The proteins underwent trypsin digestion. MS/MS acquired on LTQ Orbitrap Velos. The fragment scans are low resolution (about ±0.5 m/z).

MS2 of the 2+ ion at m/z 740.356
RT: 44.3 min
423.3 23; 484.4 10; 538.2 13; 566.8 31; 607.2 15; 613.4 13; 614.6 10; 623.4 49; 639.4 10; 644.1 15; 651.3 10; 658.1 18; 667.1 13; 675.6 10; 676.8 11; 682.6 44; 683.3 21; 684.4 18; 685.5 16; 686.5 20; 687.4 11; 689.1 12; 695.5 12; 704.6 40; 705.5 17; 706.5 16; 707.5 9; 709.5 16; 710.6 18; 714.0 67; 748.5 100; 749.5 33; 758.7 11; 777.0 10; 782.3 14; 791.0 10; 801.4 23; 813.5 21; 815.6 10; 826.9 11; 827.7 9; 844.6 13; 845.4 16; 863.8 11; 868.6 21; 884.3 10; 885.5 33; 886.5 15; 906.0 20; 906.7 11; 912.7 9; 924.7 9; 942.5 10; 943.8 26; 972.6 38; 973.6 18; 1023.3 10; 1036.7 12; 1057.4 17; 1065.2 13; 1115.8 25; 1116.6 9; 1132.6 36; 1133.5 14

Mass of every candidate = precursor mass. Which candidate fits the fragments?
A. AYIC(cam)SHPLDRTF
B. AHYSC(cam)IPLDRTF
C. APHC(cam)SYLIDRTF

The answer is A.

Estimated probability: 99%
Fragment ions: 748.5: y6, 623.4: y10²⁺, 972.6: y8, 1132.6: y9, 749.5: y6 M+1, 885.5: y7, 566.8: y9²⁺, 423.3: y3, 973.6: y8 M+1, 1057.4: b9, 886.5: y7 M+1, 1133.5: y9 M+1, 538.2: y4, 651.3: y5, 942.5: b8